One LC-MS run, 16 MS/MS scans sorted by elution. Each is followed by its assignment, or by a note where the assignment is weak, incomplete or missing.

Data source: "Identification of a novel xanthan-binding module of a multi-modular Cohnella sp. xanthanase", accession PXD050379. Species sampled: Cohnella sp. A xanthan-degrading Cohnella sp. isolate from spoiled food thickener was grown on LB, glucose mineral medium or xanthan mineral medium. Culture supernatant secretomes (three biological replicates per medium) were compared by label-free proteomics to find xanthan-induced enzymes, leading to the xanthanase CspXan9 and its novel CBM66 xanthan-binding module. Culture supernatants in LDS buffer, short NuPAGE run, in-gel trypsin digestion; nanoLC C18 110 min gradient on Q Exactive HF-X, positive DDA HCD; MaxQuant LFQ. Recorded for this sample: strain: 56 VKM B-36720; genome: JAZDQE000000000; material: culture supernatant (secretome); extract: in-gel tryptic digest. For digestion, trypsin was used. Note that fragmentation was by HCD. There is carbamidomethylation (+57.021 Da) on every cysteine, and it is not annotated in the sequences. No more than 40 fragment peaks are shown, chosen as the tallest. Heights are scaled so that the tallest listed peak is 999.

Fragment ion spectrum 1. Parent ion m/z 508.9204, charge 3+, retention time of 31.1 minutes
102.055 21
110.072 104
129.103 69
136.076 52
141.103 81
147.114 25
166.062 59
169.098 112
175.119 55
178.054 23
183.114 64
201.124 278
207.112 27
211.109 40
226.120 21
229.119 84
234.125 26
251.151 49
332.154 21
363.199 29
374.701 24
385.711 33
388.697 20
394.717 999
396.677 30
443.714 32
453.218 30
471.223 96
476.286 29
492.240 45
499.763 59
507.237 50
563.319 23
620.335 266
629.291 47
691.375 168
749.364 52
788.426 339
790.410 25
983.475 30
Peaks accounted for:
Imm-E	102.055
Imm-H	110.072
Imm-Y	136.076
y1	175.119
b2	251.151
b6^2+	388.697
y8^2+	443.714
b7^2+	453.218
y12^3+	471.223
y9^2+	492.240
y5	507.237
y11-NH3^2+	629.291
y7	749.364
y9	983.475
Rank 1: IHQYPHELSGGMR
ID confidence: 0.99

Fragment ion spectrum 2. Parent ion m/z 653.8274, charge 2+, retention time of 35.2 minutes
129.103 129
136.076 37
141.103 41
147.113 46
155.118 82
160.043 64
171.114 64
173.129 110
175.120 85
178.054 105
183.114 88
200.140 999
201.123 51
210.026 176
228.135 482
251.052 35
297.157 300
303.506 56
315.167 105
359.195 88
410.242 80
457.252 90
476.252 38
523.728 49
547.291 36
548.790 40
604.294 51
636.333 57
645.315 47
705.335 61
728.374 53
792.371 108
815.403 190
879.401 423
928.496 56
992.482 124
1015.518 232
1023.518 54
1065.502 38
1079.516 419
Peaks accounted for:
int IS-CO	173.129
y1	175.120
int IS-H2O	183.114
a2	200.140
int IS	201.123
b2	228.135
b3-H2O	297.157
b3	315.167
b4-H2O	410.242
y5	457.252
y6	604.294
precursor-NH3^2+	645.315
y7	705.335
y8-CH4SO	728.374
y8	792.371
y9-CH4SO	815.403
y9	879.401
y10	992.482
y11-CH4SO	1015.518
y11	1079.516
Rank 1: NISISSTM[Oxidation]GPGAR
ID confidence: 0.99

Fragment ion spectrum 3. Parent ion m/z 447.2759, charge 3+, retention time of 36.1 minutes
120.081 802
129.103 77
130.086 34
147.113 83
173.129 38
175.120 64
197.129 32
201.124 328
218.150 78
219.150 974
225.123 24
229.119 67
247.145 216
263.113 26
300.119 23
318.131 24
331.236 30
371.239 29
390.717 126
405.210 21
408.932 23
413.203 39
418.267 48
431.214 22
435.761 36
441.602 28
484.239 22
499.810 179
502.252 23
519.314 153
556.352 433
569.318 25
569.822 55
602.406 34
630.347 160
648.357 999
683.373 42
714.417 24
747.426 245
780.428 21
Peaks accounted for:
y1	175.120
a2	201.124
b2	229.119
y9^3+	371.239
y3	405.210
y10^3+	408.932
y7^2+	435.761
precursor-NH3^3+	441.602
y8^2+	499.810
y9^2+	556.352
y6	714.417
Rank 1: DIIKRPVITER
ID confidence: 0.80
Alternatives: DLIKRPVITER, probability 0.20
The I/L forms fit the peaks equally well.

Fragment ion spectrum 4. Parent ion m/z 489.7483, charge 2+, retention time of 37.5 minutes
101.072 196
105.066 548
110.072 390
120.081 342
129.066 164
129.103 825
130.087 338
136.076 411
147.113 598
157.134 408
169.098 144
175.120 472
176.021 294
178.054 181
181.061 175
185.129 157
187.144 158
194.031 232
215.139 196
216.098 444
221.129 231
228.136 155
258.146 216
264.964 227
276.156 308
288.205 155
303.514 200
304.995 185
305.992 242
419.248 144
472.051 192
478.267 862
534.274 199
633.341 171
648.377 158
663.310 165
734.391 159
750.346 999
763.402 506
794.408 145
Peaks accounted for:
Imm-Q	101.072
Imm-F	120.081
y1-H2O	129.103
y1-NH3	130.087
y1	147.113
b2	216.098
y4	478.267
y6	648.377
y7	763.402
Rank 1: SQDAVPSFK
ID confidence: 0.98

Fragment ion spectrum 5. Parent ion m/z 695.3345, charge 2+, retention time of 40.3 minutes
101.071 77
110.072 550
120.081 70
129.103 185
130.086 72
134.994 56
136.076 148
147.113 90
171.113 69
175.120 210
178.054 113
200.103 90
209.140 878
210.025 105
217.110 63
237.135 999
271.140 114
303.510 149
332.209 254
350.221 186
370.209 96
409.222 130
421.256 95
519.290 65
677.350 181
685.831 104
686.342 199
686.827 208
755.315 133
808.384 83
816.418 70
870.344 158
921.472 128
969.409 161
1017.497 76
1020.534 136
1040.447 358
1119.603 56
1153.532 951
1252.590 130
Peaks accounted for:
Imm-H	110.072
Imm-F	120.081
int AV	171.113
y1	175.120
a2	209.140
b2	237.135
b3-H2O	332.209
b3	350.221
y3	409.222
b4	421.256
precursor-NH3^2+	686.827
y6	755.315
y7	870.344
y8	969.409
y9	1040.447
y10	1153.532
y11	1252.590
Rank 1: HVIAVDCADFSR
ID confidence: 0.99

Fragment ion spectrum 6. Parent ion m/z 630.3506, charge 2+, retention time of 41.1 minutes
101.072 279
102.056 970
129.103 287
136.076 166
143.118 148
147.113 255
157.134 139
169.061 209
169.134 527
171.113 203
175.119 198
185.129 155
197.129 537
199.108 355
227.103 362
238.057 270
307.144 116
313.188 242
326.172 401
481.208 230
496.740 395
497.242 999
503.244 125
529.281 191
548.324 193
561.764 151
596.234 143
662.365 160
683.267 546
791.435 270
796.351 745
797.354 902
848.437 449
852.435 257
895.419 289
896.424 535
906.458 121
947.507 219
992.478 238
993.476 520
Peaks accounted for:
Imm-Q	101.072
Imm-E	102.056
y1-H2O	129.103
y1	147.113
a2	157.134
b2	185.129
b3	313.188
y10-H2O^2+	529.281
y8	848.437
y9	947.507
Rank 1: LAQVSEEISGVK
ID confidence: 0.90

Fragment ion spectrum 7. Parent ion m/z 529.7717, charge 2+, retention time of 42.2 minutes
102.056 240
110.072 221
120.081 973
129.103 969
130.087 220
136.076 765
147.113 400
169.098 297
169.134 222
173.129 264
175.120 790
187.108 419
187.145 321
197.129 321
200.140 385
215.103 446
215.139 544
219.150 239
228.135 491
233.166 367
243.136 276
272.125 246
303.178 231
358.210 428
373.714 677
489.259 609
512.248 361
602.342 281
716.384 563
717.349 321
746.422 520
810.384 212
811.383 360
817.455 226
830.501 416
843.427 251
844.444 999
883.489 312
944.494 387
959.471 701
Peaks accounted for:
y1	175.120
a2	187.108
b2	215.103
b3	272.125
y2	303.178
y3	489.259
y4	602.342
y5	716.384
y7	844.444
y8	959.471
Rank 1: VDGANLWQR
ID confidence: 0.90

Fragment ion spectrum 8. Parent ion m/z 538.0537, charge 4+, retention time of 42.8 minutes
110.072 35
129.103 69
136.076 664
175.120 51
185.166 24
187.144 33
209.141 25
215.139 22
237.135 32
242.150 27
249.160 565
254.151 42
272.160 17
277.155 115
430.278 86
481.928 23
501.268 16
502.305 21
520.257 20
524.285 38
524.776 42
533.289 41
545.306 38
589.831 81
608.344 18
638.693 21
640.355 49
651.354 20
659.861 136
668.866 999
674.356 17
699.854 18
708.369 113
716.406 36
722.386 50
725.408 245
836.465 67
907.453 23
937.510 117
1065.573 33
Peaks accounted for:
Imm-H	110.072
y1	175.120
a2	209.141
b2	237.135
y14^3+	481.928
y4	502.305
y12^2+	608.344
y14^2+	722.386
Rank 1: HVLVEKPMGLDSAAAKDIVR
ID confidence: 0.90

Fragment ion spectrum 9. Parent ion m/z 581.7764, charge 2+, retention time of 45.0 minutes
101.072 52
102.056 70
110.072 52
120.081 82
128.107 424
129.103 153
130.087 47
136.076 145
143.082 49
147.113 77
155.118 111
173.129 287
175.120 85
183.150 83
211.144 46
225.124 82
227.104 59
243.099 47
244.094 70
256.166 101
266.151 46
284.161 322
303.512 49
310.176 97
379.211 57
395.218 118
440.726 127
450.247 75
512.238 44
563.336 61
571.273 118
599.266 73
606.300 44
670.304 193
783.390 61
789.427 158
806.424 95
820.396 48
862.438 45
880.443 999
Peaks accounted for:
a1	102.056
Imm-F	120.081
y1	175.120
y3	379.211
y7^2+	395.218
y4	450.247
y5	563.336
y7	789.427
Rank 1: EDEPELAGFR
ID confidence: 0.90

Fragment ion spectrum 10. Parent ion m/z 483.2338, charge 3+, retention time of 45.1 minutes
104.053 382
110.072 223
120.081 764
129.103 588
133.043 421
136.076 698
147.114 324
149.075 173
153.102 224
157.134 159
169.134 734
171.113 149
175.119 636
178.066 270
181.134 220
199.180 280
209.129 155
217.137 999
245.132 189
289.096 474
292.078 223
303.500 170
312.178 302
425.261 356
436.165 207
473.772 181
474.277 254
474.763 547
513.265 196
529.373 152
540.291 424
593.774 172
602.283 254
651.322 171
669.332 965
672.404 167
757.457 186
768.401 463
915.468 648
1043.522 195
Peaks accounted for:
Imm-M	104.053
Imm-H	110.072
Imm-F	120.081
Imm-C(cam)	133.043
y1	175.119
a2	217.137
b2	245.132
int CQ	289.096
int MC	292.078
y2	312.178
y3	425.261
int CQF	436.165
y8-H2O^2+	513.265
y4	540.291
y9-NH3^2+	593.774
y9^2+	602.283
y5-H2O	651.322
y5	669.332
y6	768.401
y7	915.468
y8	1043.522
Rank 1: IMCQFVEDIHR
ID confidence: 0.99

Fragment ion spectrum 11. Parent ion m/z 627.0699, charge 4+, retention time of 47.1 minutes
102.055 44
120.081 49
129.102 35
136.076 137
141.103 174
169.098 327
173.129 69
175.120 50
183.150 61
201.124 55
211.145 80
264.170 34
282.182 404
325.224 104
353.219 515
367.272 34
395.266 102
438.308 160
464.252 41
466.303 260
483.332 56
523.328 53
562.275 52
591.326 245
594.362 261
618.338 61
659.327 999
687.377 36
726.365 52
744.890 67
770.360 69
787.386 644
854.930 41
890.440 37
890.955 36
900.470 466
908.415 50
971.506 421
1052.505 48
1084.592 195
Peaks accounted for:
Imm-E	102.055
y1-H2O	129.102
Imm-Y	136.076
a2	183.150
b2	211.145
y12^2+	687.377
b7	726.365
y13^2+	744.890
y15^2+	854.930
y16^2+	890.440
Rank 1: LPGETVEAGYDLEYGKDTLAVHK
ID confidence: 0.60

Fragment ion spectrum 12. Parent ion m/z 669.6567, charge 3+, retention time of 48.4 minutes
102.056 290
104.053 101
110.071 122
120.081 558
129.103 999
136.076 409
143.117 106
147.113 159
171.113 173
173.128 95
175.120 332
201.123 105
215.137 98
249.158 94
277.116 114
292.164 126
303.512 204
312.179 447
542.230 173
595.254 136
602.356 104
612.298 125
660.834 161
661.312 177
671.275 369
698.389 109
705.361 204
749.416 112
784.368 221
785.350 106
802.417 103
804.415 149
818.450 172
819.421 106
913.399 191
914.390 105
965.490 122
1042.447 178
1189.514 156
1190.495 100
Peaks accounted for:
Imm-E	102.056
Imm-H	110.071
Imm-F	120.081
Imm-Y	136.076
int GI-CO	143.117
int GI	171.113
y1	175.120
b2	292.164
y2	312.179
y4	542.230
y9^2+	595.254
b10^2+	612.298
y5	671.275
b6	705.361
y6	784.368
y13-H2O^2+	785.350
b7	818.450
y7	913.399
b8	965.490
y8	1042.447
y9	1189.514
Rank 1: YKQDGIIFEEIEDDHR
ID confidence: 0.99

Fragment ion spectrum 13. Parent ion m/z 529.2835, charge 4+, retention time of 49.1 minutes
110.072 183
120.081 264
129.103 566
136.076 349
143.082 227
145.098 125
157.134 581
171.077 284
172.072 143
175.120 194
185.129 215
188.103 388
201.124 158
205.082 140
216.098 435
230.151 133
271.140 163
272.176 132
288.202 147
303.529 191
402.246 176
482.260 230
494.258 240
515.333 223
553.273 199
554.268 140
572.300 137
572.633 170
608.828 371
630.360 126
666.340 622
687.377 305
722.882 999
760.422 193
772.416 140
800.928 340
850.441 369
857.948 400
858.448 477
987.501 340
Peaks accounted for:
Imm-H	110.072
Imm-Y	136.076
int AL-CO	157.134
int NG	172.072
y1	175.120
int AL	185.129
a2	188.103
b2	216.098
int TK	230.151
int NGV	271.140
y3	402.246
y12^3+	482.260
y8^2+	494.258
y4	515.333
b6-H2O	553.273
y15^3+	572.300
y15^3+ iso1	572.633
y10^2+	608.828
y5	630.360
y11^2+	666.340
y6	687.377
y12^2+	722.882
y13^2+	772.416
y14^2+	800.928
y7	850.441
y15^2+	857.948
y15^2+ iso1	858.448
y8	987.501
Rank 1: NTALNGVLDTKHYGDILNR
ID confidence: 0.99

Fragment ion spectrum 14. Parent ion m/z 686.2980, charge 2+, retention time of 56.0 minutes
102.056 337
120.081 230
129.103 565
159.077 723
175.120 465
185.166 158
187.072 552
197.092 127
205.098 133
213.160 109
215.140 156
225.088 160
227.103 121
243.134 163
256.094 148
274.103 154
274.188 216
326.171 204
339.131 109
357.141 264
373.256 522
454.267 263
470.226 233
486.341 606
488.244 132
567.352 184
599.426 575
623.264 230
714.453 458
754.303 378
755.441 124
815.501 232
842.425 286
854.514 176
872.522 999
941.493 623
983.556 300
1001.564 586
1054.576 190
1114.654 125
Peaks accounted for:
Imm-E	102.056
Imm-F	120.081
y1	175.120
b2	205.098
y5	623.264
y6	754.303
Rank 1: FGADNIMGMMER
ID confidence: 0.90
Likely interfering peptide: DASTLKPEVLEGTDLIVVR (3+, m/z 685.72): b2 187.072, b3 274.103, y2 274.188, y3 373.256, y4 486.341, y5 599.426, y6 714.453, y7 815.501, b8 842.425, y8 872.522, b9 941.493, y9 1001.564, b10 1054.576, y10 1114.654

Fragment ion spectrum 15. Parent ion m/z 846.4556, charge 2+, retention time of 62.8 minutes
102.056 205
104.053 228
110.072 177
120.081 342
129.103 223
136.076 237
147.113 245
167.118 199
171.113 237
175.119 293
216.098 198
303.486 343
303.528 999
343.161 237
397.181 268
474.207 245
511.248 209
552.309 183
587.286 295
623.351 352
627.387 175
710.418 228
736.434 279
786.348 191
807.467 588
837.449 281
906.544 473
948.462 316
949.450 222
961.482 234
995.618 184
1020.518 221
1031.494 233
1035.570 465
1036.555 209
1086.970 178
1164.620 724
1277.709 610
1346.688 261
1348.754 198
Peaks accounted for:
Imm-E	102.056
Imm-Y	136.076
int VA	171.113
y1	175.119
int NT	216.098
b5-H2O	397.181
b6-NH3	511.248
y4	552.309
y5	623.351
y6	736.434
b8	786.348
y7	807.467
precursor-H2O^2+	837.449
y8	906.544
y9	1035.570
y10	1164.620
y11	1277.709
y12	1348.754
Rank 1: AGNTALEEVALALYTR
ID confidence: 0.99

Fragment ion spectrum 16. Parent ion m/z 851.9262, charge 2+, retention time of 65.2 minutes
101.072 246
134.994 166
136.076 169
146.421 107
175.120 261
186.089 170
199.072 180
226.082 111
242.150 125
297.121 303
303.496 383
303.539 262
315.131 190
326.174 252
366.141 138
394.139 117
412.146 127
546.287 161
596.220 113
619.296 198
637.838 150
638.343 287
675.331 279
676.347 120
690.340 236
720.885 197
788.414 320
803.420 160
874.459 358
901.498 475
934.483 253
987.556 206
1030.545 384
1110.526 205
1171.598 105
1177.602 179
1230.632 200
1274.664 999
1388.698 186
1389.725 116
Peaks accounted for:
Imm-Q	101.072
y1	175.120
int GQ	186.089
b3-H2O	297.121
b3	315.131
b4-NH3	412.146
y4	546.287
y10^2+	637.838
y5	675.331
y6	788.414
y7	901.498
y8	1030.545
y9	1177.602
y10	1274.664
y11	1388.698
Rank 1: EGQNPFELLEEIER
ID confidence: 0.90